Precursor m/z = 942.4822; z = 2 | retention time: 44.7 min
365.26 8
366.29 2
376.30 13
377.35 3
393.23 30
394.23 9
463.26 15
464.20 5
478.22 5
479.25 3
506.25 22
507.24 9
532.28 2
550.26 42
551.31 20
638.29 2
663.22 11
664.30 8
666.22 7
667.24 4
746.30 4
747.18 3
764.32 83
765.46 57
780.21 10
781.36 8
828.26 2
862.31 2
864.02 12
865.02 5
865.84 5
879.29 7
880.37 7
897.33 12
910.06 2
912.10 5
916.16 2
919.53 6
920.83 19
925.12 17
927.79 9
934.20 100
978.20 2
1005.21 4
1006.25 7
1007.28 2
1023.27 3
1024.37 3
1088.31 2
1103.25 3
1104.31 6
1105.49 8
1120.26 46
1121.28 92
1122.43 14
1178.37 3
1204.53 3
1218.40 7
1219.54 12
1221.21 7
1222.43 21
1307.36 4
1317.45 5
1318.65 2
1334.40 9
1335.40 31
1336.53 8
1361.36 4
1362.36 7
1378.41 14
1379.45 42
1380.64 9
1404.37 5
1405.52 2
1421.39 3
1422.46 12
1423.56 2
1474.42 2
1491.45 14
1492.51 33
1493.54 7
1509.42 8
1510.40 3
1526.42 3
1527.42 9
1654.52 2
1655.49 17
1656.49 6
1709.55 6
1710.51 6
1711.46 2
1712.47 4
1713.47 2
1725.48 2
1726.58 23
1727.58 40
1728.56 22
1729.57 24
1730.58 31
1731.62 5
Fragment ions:
| m/z | ion |
|---|---|
| 376.30 | y1 +K[+229.1629] |
| 463.26 | y2 +S |
| 550.26 | y3 +S |
| 663.22 | y4 +I |
| 764.32 | y5 +T |
| 879.29 | y6 +D |
| 1121.28 | y8 +NQ |
| 1218.40 | y9 +D[-18.0106] |
| 1378.41 | y10 +C[+57.0215] |
| 393.23 | b1 +[+229.1629]-Y |
| 506.25 | b2 +I |
| 666.22 | b3 +C[+57.0215] |
| 1005.21 | b6 +D[-18.0106]NQ |
| 1120.26 | b7 +D |
| 1221.21 | b8 +T |
| 1334.40 | b9 +I |
| 1421.39 | b10 +S |
| 532.28 | y3-18 |
| 862.31 | y6-17 |
| 1317.45 | b9-17 |
| 1404.37 | b10-17 |
| 365.26 | a1 |
| 478.22 | a2 |
| 638.29 | a3 |
| 1491.45 | y11 or b11-17 |
| 934.20 | prec-17^2 |
| 377.35 | y1+i |
| 394.23 | b1+i |
| 464.20 | y2+i |
| 507.24 | b2+i |
| 551.31 | y3+i |
| 1122.43 | y8+i |
| 1405.52 | b10-17+i |
Peptide matches:
1. [+229.1629]-YIC[+57.0215]D[-18.0106]NQDTISSK[+229.1629] 0.80
Observed mass: 1882.950 Da

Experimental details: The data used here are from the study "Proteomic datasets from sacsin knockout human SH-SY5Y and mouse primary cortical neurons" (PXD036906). In terms of species, the sample is from Mus musculus. Protease used: trypsin. Fragmentation method: CID. Fragments were measured at unit resolution, so match them within 0.5 m/z.